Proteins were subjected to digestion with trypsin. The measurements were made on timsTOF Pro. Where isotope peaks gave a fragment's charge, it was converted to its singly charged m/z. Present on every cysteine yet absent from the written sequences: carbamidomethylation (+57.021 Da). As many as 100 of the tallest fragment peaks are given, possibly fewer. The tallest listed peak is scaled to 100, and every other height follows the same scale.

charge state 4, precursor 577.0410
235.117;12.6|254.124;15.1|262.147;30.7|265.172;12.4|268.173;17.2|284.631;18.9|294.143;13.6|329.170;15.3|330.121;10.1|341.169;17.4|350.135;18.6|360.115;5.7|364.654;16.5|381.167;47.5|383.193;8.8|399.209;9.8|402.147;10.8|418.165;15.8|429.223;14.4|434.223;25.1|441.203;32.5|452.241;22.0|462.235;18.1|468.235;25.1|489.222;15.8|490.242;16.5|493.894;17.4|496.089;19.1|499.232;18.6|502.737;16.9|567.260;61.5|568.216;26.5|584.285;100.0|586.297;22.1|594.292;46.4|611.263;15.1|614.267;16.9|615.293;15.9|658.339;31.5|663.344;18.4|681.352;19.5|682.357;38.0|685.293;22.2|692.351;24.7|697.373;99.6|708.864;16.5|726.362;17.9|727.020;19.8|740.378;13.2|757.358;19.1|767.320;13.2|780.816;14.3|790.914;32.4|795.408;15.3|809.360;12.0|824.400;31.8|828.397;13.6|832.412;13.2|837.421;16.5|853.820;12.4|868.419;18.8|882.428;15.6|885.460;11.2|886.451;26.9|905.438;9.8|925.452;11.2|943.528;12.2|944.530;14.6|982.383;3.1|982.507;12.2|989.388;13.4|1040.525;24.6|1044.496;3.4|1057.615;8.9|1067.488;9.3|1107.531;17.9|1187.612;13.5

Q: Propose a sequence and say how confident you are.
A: KYHIDLDPHFNDILGQHSR (secure)

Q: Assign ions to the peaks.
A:
ion	m/z
y2	262.147
y3	399.209
y5	584.285
y6	697.373
y15^2	882.428
y18^3	726.362
b3	429.223
b5^2	329.170
b7	885.460
b8	982.507
b12^3	499.232
y5-17	567.260
b7-17	868.419
b7-18^2	434.223

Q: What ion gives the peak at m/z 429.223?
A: Assignment for m/z 429.223: b3, i.e. the first 3 residues (KYH), charge 1+.

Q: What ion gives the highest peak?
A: m/z 584.285 = y5; the last 5 residues (GQHSR), charge 1+.

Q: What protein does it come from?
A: Casein kinase II subunit alpha' (Csnk2a2, O54833), residues 261 to 279; number of other genes with the same peptide: 1.

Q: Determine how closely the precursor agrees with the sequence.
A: From the calculated m/z, 577.0423, an error of -2.2 ppm follows.